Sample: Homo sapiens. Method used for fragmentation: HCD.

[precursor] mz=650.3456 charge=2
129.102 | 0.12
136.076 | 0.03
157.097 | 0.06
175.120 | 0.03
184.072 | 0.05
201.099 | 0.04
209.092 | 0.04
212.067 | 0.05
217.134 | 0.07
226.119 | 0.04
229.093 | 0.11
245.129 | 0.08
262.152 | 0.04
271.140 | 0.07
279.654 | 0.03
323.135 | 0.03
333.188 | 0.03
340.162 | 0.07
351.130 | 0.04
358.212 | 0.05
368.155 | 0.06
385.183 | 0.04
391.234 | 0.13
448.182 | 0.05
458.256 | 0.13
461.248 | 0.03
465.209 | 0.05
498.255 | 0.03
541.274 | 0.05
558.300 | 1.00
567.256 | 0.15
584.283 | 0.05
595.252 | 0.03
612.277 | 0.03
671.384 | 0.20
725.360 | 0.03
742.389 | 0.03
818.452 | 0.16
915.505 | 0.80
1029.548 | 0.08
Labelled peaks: 175.120 [y(1) +R]; 262.152 [y(2) +S]; 333.188 [y(3) +A]; 461.248 [y(4) +Q]; 558.300 [y(5) +P]; 671.384 [y(6) +L]; 818.452 [y(7) +F]; 915.505 [y(8) +P]; 458.256 [y(8) 2+]; 1029.548 [y(9) +N]; 157.097 [b(2) +GV]; 271.140 [b(3) +N]; 385.183 [b(4) +N]; 742.389 [b(7) +PFL]; 541.274 [y(5)-NH3]; 368.155 [b(4)-NH3]; 465.209 [b(5)-NH3]; 612.277 [b(6)-NH3]; 725.360 [b(7)-NH3]; 129.102 [a(2)]; 201.099 [int. NN-CO]; 217.134 [int. PF-CO]; 226.119 [int. PQ]; 229.093 [int. NN]; 245.129 [int. PF]; 358.212 [int. PFL]
Match: GVNNPFLPQASR 0.99
Modifications: none
Calculated monoisotopic mass: 1298.6731 Da
Error: +2.7 ppm
Matched intensity: 81%
Backbone bonds with an ion: 10 of 11
Source protein: N-acetylglucosamine-1-phosphotransferase subunit gamma (GNPTG, Q9UJJ9)
Residues whose order the peaks leave open: G1-V2